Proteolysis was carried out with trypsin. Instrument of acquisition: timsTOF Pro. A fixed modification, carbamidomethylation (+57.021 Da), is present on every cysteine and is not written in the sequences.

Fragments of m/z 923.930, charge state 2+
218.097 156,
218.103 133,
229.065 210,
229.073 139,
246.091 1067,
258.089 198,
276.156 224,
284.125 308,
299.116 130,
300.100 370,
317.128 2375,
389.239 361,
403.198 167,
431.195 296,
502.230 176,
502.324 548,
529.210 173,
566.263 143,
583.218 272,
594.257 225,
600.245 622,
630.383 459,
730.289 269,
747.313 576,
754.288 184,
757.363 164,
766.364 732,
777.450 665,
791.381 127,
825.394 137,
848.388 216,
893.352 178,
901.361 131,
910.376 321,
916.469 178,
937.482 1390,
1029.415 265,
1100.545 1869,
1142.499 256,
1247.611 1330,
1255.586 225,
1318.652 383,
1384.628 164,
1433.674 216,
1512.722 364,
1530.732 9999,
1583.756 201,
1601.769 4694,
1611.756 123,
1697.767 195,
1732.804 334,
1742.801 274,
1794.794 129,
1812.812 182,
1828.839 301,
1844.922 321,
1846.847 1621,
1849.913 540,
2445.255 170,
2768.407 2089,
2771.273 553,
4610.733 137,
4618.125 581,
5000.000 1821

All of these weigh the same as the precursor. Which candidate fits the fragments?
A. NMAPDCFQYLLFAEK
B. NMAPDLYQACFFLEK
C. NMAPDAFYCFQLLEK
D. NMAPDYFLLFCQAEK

Which one? C, NMAPDAFYCFQLLEK.

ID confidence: 99%
Peak assignments: y2 276.156, y3 389.239, y4 502.324, y5 630.383, y6 777.450, y7 937.482, y8 1100.545, y9 1247.611, y10 1318.652, y11 1433.674, y12 1530.732, y13 1601.769, y14 1732.804, b2 246.091, b3 317.128, b5 529.210, b6 600.245, b7 747.313, b8 910.376, y12-H2O 1512.722, y12-NH3²⁺ 757.363, y13-H2O 1583.756, b2-NH3 229.065, b3-H2O 299.116, b3-NH3 300.100, b6-NH3 583.218, b7-NH3 730.289, b8-NH3 893.352, a2 218.097, parent 1846.847, internal APD 284.125, internal PDAF 431.195, internal PDAFY 594.257, internal PDAFYC 754.288